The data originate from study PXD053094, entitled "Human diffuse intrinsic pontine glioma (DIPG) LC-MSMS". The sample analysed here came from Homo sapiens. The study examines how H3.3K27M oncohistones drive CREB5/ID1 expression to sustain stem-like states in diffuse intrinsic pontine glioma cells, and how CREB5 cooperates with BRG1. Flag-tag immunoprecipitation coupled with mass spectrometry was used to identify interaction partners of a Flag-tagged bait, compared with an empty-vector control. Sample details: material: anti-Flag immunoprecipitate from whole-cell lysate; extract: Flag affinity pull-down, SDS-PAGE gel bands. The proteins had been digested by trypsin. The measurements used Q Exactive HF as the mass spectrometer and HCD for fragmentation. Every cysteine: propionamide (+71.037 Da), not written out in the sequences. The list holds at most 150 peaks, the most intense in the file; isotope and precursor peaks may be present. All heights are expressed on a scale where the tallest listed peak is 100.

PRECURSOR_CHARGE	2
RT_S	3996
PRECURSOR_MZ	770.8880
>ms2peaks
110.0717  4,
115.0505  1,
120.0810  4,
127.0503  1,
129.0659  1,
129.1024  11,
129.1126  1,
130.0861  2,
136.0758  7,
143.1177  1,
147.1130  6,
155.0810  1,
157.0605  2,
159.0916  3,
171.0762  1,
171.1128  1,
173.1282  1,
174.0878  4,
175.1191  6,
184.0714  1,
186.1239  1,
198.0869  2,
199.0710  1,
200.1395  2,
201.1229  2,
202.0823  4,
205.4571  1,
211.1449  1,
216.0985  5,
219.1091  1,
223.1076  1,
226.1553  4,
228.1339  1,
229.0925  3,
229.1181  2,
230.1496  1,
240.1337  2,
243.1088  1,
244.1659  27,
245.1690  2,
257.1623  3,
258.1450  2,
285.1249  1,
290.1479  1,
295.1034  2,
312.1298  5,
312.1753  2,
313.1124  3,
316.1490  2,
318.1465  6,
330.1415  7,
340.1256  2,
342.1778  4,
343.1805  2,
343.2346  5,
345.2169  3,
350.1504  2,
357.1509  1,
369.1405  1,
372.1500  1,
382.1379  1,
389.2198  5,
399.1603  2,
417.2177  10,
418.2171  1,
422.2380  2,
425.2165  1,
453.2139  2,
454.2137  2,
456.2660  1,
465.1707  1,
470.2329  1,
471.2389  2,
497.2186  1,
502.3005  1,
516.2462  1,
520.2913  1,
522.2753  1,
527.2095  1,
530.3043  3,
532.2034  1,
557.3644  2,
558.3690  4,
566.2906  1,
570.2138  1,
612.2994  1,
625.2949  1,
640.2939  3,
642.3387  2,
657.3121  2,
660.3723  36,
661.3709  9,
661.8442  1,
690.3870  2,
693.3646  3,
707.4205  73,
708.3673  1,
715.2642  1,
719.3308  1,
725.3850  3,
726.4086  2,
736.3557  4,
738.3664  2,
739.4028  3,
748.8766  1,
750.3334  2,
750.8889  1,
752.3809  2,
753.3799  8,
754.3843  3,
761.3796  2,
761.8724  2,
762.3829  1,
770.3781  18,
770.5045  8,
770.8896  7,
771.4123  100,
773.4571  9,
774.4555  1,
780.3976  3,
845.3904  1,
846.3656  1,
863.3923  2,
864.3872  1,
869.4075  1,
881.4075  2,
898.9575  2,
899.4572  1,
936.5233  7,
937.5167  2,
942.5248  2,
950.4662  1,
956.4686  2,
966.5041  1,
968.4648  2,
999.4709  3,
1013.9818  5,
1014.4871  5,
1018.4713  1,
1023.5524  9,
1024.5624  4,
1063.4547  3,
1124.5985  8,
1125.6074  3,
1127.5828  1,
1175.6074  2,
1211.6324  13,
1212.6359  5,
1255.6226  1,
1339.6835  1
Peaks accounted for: {"147.1130": "y1", "244.1659": "y2", "343.2346": "y3", "660.3723": "y6", "773.4571": "y7", "936.5233": "y8", "1023.5524": "y9", "1124.5985": "y10", "1211.6324": "y11", "1339.6835": "y12", "202.0823": "b2", "330.1415": "b3", "881.4075": "b8", "129.1024": "y1-H2O", "130.0861": "y1-NH3", "226.1553": "y2-H2O", "184.0714": "b2-H2O", "312.1298": "b3-H2O", "313.1124": "b3-NH3", "399.1603": "b4-H2O", "863.3923": "b8-H2O", "174.0878": "a2", "770.8896": "precursor(2+)", "318.1465": "PGY internal", "136.0758": "imm Y", "245.1690": "y2 M+1", "661.3709": "y6 M+1", "774.4555": "y7 M+1", "1024.5624": "y9 M+1", "1125.6074": "y10 M+1", "1212.6359": "y11 M+1"}
First choice: NSQSTSYLPGYVPK
Confidence: 99%
Other contenders: n/a
Mods: none | Theoretical neutral mass: 1539.7569 Da | Intensity explained: 33% | Backbone bonds with an ion: 10 of 13 | Protein: Large ribosomal subunit protein bL21m (MRPL21, Q7Z2W9) | Residues: 40-53 | Organism: Homo sapiens | Observed mass: 1539.761 Da | Peptide ends: one end was not made by the enzyme | Order taken from the database: N1-S2, P9-Y11